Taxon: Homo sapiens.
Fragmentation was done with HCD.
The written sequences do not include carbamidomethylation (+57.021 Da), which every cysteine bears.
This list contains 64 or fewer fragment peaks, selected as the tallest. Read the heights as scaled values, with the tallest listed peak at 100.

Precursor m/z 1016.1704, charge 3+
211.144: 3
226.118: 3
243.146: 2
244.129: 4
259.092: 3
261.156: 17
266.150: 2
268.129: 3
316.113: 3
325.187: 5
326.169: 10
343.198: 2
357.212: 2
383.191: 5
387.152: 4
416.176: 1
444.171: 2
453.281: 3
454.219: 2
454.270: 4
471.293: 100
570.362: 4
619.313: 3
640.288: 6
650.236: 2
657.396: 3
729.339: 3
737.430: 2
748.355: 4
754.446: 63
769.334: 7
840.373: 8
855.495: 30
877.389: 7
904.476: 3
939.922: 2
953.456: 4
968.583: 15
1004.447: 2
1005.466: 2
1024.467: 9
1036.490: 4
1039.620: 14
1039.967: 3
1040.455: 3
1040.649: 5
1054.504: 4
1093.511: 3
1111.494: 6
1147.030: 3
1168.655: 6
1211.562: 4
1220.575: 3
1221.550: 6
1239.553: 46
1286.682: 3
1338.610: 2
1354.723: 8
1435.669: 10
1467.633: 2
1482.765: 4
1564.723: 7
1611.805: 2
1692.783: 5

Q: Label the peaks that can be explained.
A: 211.144: b2-NH3, 226.118: internal GAP, 243.146: y2-H2O, 244.129: y2-NH3, 259.092: internal EE, 261.156: y2, 316.113: internal GEE, 325.187: internal PIN, 326.169: internal PVE, 357.212: b3, 383.191: internal PVEG, 387.152: internal AGEE, 453.281: y4-H2O, 454.270: y4-NH3, 471.293: y4, 570.362: y5, 619.313: b5, 657.396: y6, 737.430: y7-NH3, 748.355: b6, 754.446: y7, 855.495: y8, 877.389: b7, 904.476: y18^2, 939.922: b18^2, 968.583: y9, 1004.447: b19^2, 1024.467: b8, 1039.620: y10, 1039.967: b20^2, 1111.494: b9, 1147.030: b22^2, 1168.655: y11, 1211.562: a11, 1221.550: b11-H2O, 1239.553: b11, 1354.723: y13, 1435.669: b13, 1482.765: y15, 1564.723: b14, 1611.805: y16, 1692.783: b16

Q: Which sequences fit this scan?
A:
1. KVEFDEEFSGAPVEGAGEEALTPSVPINK 99%